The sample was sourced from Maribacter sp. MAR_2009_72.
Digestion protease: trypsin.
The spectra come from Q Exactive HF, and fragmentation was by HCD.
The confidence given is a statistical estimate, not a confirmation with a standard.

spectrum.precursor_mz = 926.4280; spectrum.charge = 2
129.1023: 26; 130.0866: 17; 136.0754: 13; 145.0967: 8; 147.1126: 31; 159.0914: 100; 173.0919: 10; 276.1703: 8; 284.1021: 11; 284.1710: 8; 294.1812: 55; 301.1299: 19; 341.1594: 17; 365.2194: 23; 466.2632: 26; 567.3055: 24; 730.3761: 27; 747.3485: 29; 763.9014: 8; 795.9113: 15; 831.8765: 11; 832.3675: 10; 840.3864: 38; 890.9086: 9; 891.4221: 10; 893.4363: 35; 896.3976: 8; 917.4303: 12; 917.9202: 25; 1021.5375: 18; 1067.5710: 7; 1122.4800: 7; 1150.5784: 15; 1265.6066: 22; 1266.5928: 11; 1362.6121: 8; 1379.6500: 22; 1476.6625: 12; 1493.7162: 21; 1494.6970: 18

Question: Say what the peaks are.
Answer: 147.1126 y1+ +K; 294.1812 y2+ +F; 365.2194 y3+ +A; 466.2632 y4+ +T; 567.3055 y5+ +T; 730.3761 y6+ +Y; 893.4363 y7+ +Y; 1021.5375 y8+ +K; 1150.5784 y9+ +E; 1265.6066 y10+ +D; 1379.6500 y11+ +N; 747.3485 y12++ +N; 840.3864 y13++ +W; 890.9086 y14++ +T; 173.0919 b2+ +AT; 1122.4800 b9+; 129.1023 y1-H2O+; 130.0866 y1-NH3+; 276.1703 y2-H2O+; 1362.6121 y11-NH3+; 1476.6625 y12-NH3+; 831.8765 y13-NH3++; 341.1594 b3-H2O+; 145.0967 a2+; 917.4303 p-H2O++; 917.9202 p-NH3++; 301.1299 int WN; 136.0754 immonium Y; 159.0914 immonium W

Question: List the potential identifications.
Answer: ATWNNDEKYYTTAFK
Certainty: confident

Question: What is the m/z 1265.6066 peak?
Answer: It is y10+ at m/z 1265.6066: the last 10 residues (DEKYYTTAFK), charge 1+.